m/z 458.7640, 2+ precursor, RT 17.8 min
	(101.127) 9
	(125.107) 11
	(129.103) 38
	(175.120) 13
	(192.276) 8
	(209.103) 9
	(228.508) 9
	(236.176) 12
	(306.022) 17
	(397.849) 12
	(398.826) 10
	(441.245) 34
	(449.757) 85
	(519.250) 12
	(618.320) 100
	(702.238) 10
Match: KLGVSQER (confidence 0.90)
Modifications: none | Bond coverage: 3 of 7 | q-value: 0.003
Matched peaks:
* 175.120 = y1
* 449.757 = precursor-H2O 2+
* 519.250 = y4
* 618.320 = y5

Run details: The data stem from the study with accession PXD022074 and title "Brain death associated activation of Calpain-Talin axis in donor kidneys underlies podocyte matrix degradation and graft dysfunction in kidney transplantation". The sample analysed here came from Homo sapiens. Conditions of this sample: run type: fraction series; material: kidney cortex biopsy, pooled; fraction: gel slice 18. The protease here was trypsin. Spectra from Q Exactive HF.